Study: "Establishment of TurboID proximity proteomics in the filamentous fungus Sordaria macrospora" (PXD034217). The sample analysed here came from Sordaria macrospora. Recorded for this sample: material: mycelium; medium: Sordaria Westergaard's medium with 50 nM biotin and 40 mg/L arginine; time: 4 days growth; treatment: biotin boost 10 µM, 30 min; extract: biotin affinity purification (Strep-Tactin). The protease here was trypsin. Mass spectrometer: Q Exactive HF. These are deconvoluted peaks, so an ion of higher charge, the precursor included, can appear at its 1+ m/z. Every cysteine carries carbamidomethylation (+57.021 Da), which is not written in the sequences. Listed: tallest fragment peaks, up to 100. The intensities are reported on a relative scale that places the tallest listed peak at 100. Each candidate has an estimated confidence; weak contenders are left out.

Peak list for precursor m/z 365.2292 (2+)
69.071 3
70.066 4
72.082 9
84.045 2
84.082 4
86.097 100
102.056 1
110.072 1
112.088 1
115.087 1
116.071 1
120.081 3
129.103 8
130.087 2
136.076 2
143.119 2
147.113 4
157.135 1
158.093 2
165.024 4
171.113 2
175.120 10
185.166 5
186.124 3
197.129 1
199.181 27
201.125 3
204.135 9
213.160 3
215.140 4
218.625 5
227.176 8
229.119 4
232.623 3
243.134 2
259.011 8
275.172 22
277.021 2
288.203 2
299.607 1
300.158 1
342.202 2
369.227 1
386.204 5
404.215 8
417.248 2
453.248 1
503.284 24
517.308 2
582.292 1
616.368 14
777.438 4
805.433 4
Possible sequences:
1. ILVEAGK (confidence 0.90)
Molecular formula: C33H60N8O10
Bond coverage: 6 of 6
Order not fixed by the main ion series: none
Interpreted peaks: 147.11 = y1, 204.14 = y2, 275.17 = y3, 404.22 = y4, 503.28 = y5, 616.37 = y6, 227.18 = b2, 129.10 = y1-H2O, 130.09 = y1-NH3, 186.12 = y2-H2O, 386.20 = y4-H2O, 199.18 = a2, 185.17 = int(LV-CO), 201.13 = int(VE-CO), 213.16 = int(LV), 229.12 = int(VE), 300.16 = int(VEA), 342.20 = int(LVE), 72.08 = imm. V, 84.05 = imm. E-H2O, 84.08 = imm. K-NH3, 86.10 = imm. L/I, 102.06 = imm. E